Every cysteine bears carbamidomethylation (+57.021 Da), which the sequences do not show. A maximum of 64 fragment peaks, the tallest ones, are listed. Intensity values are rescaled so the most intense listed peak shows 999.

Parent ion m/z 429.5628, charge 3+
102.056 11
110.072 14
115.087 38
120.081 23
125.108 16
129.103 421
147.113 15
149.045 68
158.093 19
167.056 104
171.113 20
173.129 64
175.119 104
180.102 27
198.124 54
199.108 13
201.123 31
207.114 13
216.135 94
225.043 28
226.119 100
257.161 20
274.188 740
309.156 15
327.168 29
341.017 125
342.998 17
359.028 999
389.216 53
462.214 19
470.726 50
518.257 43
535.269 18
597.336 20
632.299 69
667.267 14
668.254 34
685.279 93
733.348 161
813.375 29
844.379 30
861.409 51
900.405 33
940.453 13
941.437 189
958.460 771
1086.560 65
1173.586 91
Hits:
* LSKPQTNEDVR - 99%
Molecular formula: C53H91N17O20
Backbone bonds with an ion: 10 of 10
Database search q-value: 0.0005
Precursor neutral mass: 1285.667 Da
Peak labels: y_8 958.460 | y_2 274.188 | y_8-NH3 941.437 | y_6 733.348 | y_1 175.119 | PQ internal 226.119 | SK internal 216.135 | PQTNED internal 685.279 | y_10 1173.586 | y_5 632.299 | y_9 1086.560 | a_2 173.129 | PQ-CO internal 198.124 | y_3 389.216 | y_7 861.409 | y_8-H2O++ 470.726 | y_4 518.257 | b_2 201.123 | y_7-NH3 844.379 | PQT internal 327.168 | y_2-NH3 257.161 | y_1-NH3 158.093 | y_9-NH3++ 535.269 | PQT-H2O internal 309.156 | y_8-H2O 940.453 | immonium E 102.056

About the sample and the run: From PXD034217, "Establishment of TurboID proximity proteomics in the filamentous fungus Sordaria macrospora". Sample from Sordaria macrospora. The study establishes TurboID-based proximity labeling (BioID) in the filamentous fungus Sordaria macrospora, using the STRIPAK complex interactor SCI1 as bait. Four biological replicates of a deletion strain complemented with SCI1-TurboID and four of a control strain expressing free TurboID were biotin-boosted, and biotinylated proteins were affinity-enriched and quantified label-free. Experimental condition: material: mycelium; medium: Sordaria Westergaard's medium with 50 nM biotin and 40 mg/L arginine; time: 4 days growth; treatment: biotin boost 10 µM, 30 min; extract: biotin affinity purification (Strep-Tactin). The proteins were cleaved with trypsin. The measurements were made on Q Exactive HF. Processing: isotope clusters collapsed and converted to charge 1; other peaks left as measured.